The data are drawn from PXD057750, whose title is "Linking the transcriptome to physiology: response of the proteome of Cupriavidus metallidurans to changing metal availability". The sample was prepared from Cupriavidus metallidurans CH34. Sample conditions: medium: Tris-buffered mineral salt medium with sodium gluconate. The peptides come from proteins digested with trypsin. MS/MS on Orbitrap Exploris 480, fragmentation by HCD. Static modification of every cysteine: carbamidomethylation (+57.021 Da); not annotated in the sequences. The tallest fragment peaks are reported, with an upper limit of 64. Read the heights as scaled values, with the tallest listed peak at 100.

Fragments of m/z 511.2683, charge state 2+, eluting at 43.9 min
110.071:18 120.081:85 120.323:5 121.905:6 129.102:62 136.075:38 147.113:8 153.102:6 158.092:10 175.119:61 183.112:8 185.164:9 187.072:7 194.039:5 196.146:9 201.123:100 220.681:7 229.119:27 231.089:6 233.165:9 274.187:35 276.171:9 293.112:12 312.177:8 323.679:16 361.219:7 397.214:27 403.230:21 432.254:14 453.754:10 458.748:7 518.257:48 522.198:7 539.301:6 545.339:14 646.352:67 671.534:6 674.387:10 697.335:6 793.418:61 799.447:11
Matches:
1. DLFKDEVR (99%)
PTMs: none | Monoisotopic mass: 1020.5240 Da | Precursor mass error: -1.9 ppm | Share of listed intensity explained: 65% | Cleavages seen: 7 of 7 | Species: Cupriavidus metallidurans
Peak assignments:
m/z 120.081: imm. F
m/z 158.092: y1-17
m/z 175.119: y1
m/z 201.123: a2
m/z 229.119: b2
m/z 274.187: y2
m/z 276.171: int FK
m/z 323.679: y5^2
m/z 397.214: y6^2
m/z 403.230: y3
m/z 453.754: y7^2
m/z 518.257: y4
m/z 646.352: y5
m/z 793.418: y6